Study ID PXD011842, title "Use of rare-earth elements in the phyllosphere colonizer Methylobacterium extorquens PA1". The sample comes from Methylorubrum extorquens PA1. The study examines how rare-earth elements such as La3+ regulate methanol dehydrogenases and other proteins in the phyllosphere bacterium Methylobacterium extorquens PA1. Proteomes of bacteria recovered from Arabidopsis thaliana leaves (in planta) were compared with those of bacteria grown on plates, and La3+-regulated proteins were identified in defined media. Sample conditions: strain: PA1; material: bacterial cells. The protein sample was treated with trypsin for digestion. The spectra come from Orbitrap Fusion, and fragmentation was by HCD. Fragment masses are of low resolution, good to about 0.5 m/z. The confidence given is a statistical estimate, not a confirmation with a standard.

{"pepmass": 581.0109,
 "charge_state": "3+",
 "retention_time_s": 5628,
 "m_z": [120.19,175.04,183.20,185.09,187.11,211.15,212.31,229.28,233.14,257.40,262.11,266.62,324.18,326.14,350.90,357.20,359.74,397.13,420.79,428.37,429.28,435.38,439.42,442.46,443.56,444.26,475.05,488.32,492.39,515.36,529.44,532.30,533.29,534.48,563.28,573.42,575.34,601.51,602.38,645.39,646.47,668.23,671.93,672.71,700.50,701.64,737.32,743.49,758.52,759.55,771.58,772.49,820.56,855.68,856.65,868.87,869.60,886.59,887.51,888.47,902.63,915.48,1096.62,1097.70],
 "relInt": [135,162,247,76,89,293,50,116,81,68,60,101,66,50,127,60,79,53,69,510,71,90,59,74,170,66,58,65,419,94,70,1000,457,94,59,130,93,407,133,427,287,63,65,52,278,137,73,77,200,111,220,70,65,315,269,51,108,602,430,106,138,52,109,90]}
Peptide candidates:
* RPFSLVADPLLPLFR - high, 99%
Formula: C84H133N21O19; Monoisotopic mass: 1740.0087 Da; Matched intensity: 65%; Bond coverage: 10 of 14; Protein's organism: Methylorubrum extorquens; Measured neutral mass: 1740.011 Da; Stretches of unproven order: R1-S4, L13-F14
Fragment matches:
| m/z | ion |
|---|---|
| 175.04 | y1+ |
| 435.38 | y3+ |
| 532.30 | y4+ |
| 645.39 | y5+ |
| 758.52 | y6+ |
| 855.68 | y7+ |
| 428.37 | y7++ |
| 488.32 | b4+ |
| 601.51 | b5+ |
| 700.50 | b6+ |
| 350.90 | b6++ |
| 771.58 | b7+ |
| 886.59 | b8+ |
| 492.39 | b9++ |
| 1096.62 | b10+ |
| 515.36 | y4-NH3+ |
| 573.42 | a5+ |
| 575.34 | precursor-H2O+++ |
| 120.19 | imm(F) |
| 533.29 | y4+ 13C |
| 602.38 | b5+ 13C |
| 701.64 | b6+ 13C |
| 759.55 | y6+ 13C |
| 772.49 | b7+ 13C |
| 887.51 | b8+ 13C |
| 1097.70 | b10+ 13C |